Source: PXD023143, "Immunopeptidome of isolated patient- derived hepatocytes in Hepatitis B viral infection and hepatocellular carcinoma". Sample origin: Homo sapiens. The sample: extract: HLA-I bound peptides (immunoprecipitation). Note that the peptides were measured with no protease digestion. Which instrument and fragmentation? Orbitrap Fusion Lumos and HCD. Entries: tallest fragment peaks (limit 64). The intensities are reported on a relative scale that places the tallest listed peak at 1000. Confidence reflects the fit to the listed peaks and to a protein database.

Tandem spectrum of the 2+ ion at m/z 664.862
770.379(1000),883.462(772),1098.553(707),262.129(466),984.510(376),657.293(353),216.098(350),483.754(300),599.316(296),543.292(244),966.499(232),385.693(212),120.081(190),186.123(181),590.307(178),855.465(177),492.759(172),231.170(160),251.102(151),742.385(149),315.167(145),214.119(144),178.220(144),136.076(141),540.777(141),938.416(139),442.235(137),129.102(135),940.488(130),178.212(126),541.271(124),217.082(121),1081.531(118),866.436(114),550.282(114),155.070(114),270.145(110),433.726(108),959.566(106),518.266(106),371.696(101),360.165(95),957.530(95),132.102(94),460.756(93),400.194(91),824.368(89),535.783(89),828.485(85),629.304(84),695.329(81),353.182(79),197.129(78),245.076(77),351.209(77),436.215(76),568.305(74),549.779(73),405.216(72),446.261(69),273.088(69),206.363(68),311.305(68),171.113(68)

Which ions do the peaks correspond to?
132.102 y1 | 231.170 y2 | 446.261 y4 | 400.194 b3 | 657.293 b5 | 770.379 b6 | 385.693 b6^2 | 883.462 b7 | 442.235 b7^2 | 984.510 b8 | 492.759 b8^2 | 1098.553 b9 | 549.779 b9^2 | 599.316 b10^2 | 866.436 b7-17 | 433.726 b7-17^2 | 966.499 b8-18 | 483.754 b8-18^2 | 1081.531 b9-17 | 540.777 b9-18^2 | 541.271 b9-17^2 | 590.307 b10-18^2 | 629.304 a5 | 742.385 a6 | 855.465 a7 | 186.123 int NV-28 | 214.119 int NV | 216.098 int TN | 217.082 int DE-28 | 245.076 int DE | 315.167 int TNV

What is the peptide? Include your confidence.
QRDEQLLTNVL
Assignment confidence: 0.99

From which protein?
Cleavage and polyadenylation specificity factor subunit 2 (CPSF2, Q9P2I0), residues 214 to 224.

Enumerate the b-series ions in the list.
b3, b5, b6, b7, b8, b9 and b10.

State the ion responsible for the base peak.
The ion observed at m/z 770.379 is b6. It represents the first 6 residues (QRDEQL), charge 1+.

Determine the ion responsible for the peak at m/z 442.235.
m/z 442.235 = b7^2; the first 7 residues (QRDEQLL), charge 2+.